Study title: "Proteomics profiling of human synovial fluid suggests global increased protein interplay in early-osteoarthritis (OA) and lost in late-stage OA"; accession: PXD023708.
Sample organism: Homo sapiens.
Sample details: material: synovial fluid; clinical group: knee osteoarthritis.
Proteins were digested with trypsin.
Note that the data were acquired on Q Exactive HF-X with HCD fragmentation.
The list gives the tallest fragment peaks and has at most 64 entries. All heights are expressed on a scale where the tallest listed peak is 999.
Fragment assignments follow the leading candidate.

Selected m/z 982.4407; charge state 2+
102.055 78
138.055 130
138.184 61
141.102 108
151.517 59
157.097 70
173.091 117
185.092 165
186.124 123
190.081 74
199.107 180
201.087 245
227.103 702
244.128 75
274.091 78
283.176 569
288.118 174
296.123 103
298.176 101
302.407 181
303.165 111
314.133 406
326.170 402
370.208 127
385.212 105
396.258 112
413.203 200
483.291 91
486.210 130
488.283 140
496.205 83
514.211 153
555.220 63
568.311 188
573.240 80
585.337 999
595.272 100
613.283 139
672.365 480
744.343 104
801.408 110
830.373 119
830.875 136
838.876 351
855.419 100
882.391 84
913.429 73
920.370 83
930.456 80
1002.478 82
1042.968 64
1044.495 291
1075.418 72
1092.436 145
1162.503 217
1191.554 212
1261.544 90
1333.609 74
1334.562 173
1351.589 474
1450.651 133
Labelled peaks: y5 at 585.337; internal PE at 227.103; internal PK(cam) at 283.176; y6 at 672.365; y11 at 1351.589; internal ESP at 314.133; internal PEV at 326.170; y14++ at 838.876; y9 at 1044.495; b2 at 201.087; y10 at 1191.554; internal SPEV at 413.203; y5-NH3 at 568.311; internal PE-CO at 199.107; b3 at 288.118; y11-NH3 at 1334.562; internal SP at 185.092; b5 at 514.211; y4 at 488.283; b6 at 613.283; y14-NH3++ 13C at 830.875; y12 at 1450.651; internal SPK(cam) at 370.208; y14-NH3++ at 830.373; a2 at 173.091; internal PK(cam)I at 396.258; y3 at 303.165; y7 at 801.408; internal ESP-H2O at 296.123; b6-H2O at 595.272; internal SPK(cam)I at 483.291; y15++ at 882.391; b8 at 920.370; b5-H2O at 496.205; y8 at 930.456; E immonium at 102.055; y11-H2O at 1333.609; y2 at 190.081; y8-NH3 at 913.429; internal SP-CO at 157.097
Best match: AESPEVC(cam)FNEESPK(cam)IGN
Confidence in the match: good
Elemental formula: C82H126N22O32S
Backbone bonds with an ion: 13 of 16
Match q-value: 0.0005
Precursor neutral mass: 1962.867 Da
Order not fixed by the main ion series: A1-E2, P4-E5, G16-N17